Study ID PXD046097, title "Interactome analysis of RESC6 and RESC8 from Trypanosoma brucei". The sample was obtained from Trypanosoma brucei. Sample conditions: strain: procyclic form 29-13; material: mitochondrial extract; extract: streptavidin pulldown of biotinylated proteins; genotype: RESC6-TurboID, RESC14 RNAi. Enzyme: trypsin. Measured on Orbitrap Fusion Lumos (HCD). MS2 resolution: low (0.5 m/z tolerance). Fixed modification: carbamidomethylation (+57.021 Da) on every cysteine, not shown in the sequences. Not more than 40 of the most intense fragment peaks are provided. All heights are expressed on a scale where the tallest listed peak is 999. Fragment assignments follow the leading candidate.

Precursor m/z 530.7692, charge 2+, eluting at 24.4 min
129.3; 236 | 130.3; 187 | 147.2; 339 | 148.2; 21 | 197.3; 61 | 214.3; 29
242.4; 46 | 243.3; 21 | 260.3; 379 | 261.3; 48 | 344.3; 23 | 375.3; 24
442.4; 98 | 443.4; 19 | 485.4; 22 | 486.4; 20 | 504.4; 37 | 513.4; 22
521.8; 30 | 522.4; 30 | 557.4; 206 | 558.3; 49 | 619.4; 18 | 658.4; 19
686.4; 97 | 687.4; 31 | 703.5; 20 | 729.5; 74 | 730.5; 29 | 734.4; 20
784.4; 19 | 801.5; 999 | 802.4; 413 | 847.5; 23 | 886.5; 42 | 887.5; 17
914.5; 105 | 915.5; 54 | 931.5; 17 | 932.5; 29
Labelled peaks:
| m/z | ion |
|---|---|
| 147.2 | y1 +K |
| 260.3 | y2 +L |
| 375.3 | y3 +D |
| 504.4 | y4 +E |
| 619.4 | y5 +D |
| 734.4 | y6 +D |
| 847.5 | y7 +I |
| 214.3 | b2 +GR |
| 442.4 | b4 +ID |
| 557.4 | b5 +D |
| 686.4 | b6 +E |
| 801.5 | b7 +D |
| 914.5 | b8 +L |
| 129.3 | y1-H2O |
| 242.4 | y2-H2O |
| 197.3 | b2-NH3 |
| 784.4 | b7-NH3 |
| 886.5 | a8 |
| 521.8 | parent-H2O^2+ |
| 443.4 | b4 isotope |
| 558.3 | b5 isotope |
| 687.4 | b6 isotope |
| 802.4 | b7 isotope |
| 915.5 | b8 isotope |
ID: GRIDDEDLK
Match confidence: 0.99
Share of listed intensity explained: 85%
Cleavages seen: 7 of 8
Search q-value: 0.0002
Measured neutral mass: 1059.524 Da
Order not fixed by the main ion series: G1-R2